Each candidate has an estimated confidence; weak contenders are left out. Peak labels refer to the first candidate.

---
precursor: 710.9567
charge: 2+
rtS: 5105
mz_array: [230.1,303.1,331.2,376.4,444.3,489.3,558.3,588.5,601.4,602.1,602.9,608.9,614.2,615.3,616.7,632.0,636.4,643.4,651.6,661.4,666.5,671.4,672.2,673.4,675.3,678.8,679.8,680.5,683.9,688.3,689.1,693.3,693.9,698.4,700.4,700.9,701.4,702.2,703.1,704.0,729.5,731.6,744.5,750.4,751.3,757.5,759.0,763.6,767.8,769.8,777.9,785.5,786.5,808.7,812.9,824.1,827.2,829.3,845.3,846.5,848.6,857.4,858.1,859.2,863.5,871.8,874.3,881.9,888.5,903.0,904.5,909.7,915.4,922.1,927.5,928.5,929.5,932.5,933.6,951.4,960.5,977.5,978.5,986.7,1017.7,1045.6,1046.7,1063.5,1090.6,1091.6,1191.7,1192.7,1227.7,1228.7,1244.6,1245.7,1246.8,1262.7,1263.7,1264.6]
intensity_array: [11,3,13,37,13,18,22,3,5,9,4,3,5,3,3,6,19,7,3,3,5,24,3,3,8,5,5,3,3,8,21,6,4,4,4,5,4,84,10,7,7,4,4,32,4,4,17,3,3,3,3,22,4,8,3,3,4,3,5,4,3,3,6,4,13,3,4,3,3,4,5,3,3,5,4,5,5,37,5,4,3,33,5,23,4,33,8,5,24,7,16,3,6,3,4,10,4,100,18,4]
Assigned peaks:
376.4	y1
489.3	y2
636.4	y3
750.4	y4
863.5	y5
977.5	y6
1090.6	y7
331.2	b1
444.3	b2
558.3	b3
671.4	b4
785.5	b5
932.5	b6
1045.6	b7
303.1	a1
643.4	a4
904.5	a6
702.2	p-H2O^2+
672.2	b4 isotope
751.3	y4 isotope
786.5	b5 isotope
933.6	b6 isotope
978.5	y6 isotope
1046.7	b7 isotope
1091.6	y7 isotope
Candidate peptides:
  [+229.1629]-TLNLNFIK[+229.1629] 0.99
Modified residues: a TMT 6/10/11-plex tag on the N-terminus and a TMT 6/10/11-plex tag on K8; Formula: C61[13C]8H115N13[15N]2O16; Theoretical neutral mass: 1419.8855 Da; Precursor mass error: +9.4 ppm; Cleavages seen: 7 of 7; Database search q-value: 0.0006; Taxon: Escherichia coli; Precursor neutral mass: 1419.899 Da; Order taken from the database: none

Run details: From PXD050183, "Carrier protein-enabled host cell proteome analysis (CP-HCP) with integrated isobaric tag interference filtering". Derived from Escherichia coli. Recorded for this sample: strain: DH5-alpha; material: cell lysate digest; medium: LB broth. The peptides result from digestion with trypsin. Setup: Orbitrap Fusion, CID. Expect fragment mass errors of up to 0.5 m/z.